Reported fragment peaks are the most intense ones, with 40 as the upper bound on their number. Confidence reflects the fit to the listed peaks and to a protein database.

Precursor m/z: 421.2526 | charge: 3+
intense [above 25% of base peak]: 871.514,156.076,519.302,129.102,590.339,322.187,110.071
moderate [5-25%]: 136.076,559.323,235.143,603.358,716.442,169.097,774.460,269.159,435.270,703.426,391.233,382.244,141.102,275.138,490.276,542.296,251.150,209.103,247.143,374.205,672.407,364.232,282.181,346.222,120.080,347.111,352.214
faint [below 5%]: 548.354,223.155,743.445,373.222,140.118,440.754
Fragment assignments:
156.08 → y1 +H
269.16 → y2 +I
382.24 → y3 +L
519.30 → y4 +H
590.34 → y5 +A
703.43 → y6 +I
352.21 → y6^2
774.46 → y7 +A
871.51 → y8 +P
391.23 → b3 +KYV
559.32 → b5 +PA
672.41 → b6 +I
743.45 → b7 +A
440.75 → b8^2 +H
251.15 → y2-18
364.23 → y3-18
275.14 → b2-17
373.22 → b3-18
374.21 → b3-17
542.30 → b5-17
141.10 → PA-28 internal
169.10 → PA internal
209.10 → AH internal
282.18 → PAI internal
322.19 → IAH internal
435.27 → IAHL internal
490.28 → PAIAH internal
603.36 → PAIAHL internal
110.07 → imm. H
136.08 → imm. Y
Hits:
1. KYVPAIAHLIH: 99%
Modified residues: none | From protein: Probable serine carboxypeptidase CPVL (CPVL, Q9H3G5) | Observed mass: 1260.736 Da | Order taken from the database: K1-V3

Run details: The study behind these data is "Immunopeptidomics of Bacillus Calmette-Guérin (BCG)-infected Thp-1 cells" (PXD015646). PMA-differentiated THP-1 cells infected with BCG-GFP; lysis, immunoprecipitation with W6/32 (HLA class I), acid elution, RP-HPLC cleanup into two pooled fractions (odd/even); nanoLC-MS/MS on Orbitrap Fusion Lumos, HCD, searched with no enzyme specificity. Recorded for this sample: organism: Homo sapiens infected with Mycobacterium bovis BCG; strain: THP-1; material: macrophage-like cells (PMA-differentiated); treatment: infection with BCG-GFP; extract: HLA class I-bound peptides (W6/32 immunoprecipitation); fraction: pooled even HPLC fractions. No protease was added before measurement. Note that the instrument was Orbitrap Fusion Lumos.